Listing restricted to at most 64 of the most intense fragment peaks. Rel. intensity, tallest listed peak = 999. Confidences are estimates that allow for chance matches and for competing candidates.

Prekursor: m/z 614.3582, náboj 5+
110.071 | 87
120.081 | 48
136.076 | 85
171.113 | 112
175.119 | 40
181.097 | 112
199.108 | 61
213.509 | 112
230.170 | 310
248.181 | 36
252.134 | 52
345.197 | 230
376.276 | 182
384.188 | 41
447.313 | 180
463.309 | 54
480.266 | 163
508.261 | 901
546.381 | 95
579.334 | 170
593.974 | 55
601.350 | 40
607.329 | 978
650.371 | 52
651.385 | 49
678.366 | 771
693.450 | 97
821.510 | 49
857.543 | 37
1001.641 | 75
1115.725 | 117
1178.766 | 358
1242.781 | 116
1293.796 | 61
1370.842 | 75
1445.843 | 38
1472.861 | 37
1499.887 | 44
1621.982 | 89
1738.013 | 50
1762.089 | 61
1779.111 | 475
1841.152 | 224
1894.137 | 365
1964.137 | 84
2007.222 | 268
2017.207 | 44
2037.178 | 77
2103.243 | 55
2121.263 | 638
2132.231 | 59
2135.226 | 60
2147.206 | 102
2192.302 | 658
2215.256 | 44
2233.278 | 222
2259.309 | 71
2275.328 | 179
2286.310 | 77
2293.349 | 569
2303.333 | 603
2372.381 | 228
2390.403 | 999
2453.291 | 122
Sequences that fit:
  [TMT6plex]-DYVAPTANLDQK[TMT6plex]DK[TMT6plex]QFVAK[TMT6plex] (secure)
Modified residues: a TMT 6/10/11-plex tag on the N-terminus, a TMT 6/10/11-plex tag on K12, a TMT 6/10/11-plex tag on K14 and a TMT 6/10/11-plex tag on K19; Formula: C128[13C]16H231N29[15N]4O39; Calculated mass: 3066.7525 Da; Precursor mass error: +0.7 ppm; Share of listed intensity explained: 76%; Bond coverage: 17 of 18; Precursor neutral mass: 3066.755 Da; Stretches of unproven order: Q11-K12
Fragment assignments: imm F (120.081) | imm Y (136.076) | int VA (171.113) | int PT-18 (181.097) | int PT (199.108) | cleaved tag (230.170) | b1 (345.197) | y1 (376.276) | int PTAN (384.188) | y2 (447.313) | a2 (480.266) | b2 (508.261) | y3 (546.381) | a3 (579.334) | int DQK[TMT6plex] (601.350) | b3 (607.329) | a4 (650.371) | b4 (678.366) | y4 (693.450) | y5 (821.510) | y6 (1178.766) | y7 (1293.796) | y9-17 (1762.089) | y9 (1779.111) | y10 (1894.137) | y11 (2007.222) | y12-18 (2103.243) | y12 (2121.263) | y13 (2192.302) | y14-18 (2275.328) | y14 (2293.349) | y15-18 (2372.381) | y15 (2390.403)

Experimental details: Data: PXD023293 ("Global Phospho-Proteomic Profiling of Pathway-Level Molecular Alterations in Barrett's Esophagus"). This one is from Homo sapiens. The sample: material: esophageal biopsy; multiplexed: Barrett's esophagus, paired adjacent normal and non-Barrett's control biopsies. Enzyme: trypsin. Mass spectrometer: Q Exactive HF-X. Fragment peaks have been charge-reduced to 1+ wherever their charge could be determined.